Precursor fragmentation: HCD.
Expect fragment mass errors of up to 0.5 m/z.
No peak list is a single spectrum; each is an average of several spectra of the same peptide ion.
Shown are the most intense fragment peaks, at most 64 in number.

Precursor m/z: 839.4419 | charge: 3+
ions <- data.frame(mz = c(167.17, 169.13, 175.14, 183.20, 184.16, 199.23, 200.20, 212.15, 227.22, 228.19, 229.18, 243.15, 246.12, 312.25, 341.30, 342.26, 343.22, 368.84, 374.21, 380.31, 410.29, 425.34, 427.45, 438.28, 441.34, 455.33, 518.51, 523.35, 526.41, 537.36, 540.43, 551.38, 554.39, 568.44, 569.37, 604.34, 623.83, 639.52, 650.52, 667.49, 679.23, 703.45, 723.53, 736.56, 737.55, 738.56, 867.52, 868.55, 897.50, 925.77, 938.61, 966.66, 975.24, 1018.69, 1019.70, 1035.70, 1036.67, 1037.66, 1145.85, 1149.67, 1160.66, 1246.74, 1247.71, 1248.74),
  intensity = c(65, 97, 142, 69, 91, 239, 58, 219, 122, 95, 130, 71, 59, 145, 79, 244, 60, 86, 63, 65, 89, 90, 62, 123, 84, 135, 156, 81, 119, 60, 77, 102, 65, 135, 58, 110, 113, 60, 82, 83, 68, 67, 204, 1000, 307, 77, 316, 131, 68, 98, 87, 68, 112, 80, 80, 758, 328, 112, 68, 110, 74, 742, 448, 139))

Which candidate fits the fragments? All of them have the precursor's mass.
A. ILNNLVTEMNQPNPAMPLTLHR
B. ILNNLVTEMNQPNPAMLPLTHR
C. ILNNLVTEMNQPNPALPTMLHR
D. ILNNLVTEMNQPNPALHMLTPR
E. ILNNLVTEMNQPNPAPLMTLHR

(A)
b and y ions with a match: 23 for A, 21 for B, 19 for C, 17 for D and 20 for E.

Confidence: 99%
Ion assignments: 175.14 -> y1, 312.25 -> y2, 425.34 -> y3, 526.41 -> y4, 736.56 -> y6, 368.84 -> y6++, 867.52 -> y7, 938.61 -> y8, 1035.70 -> y9, 518.51 -> y9++, 1149.67 -> y10, 1246.74 -> y11, 623.83 -> y11++, 925.77 -> y16++, 975.24 -> y17++, 1145.85 -> y20++, 227.22 -> b2, 341.30 -> b3, 455.33 -> b4, 568.44 -> b5, 667.49 -> b6, 897.50 -> b8, 1018.69 -> y9-NH3, 438.28 -> b4-NH3, 551.38 -> b5-NH3, 199.23 -> a2, 540.43 -> a5, 650.52 -> y17+++ or b6-NH3, 569.37 -> b5 M+1, 737.55 -> y6 M+1, 868.55 -> y7 M+1, 1036.67 -> y9 M+1, 1247.71 -> y11 M+1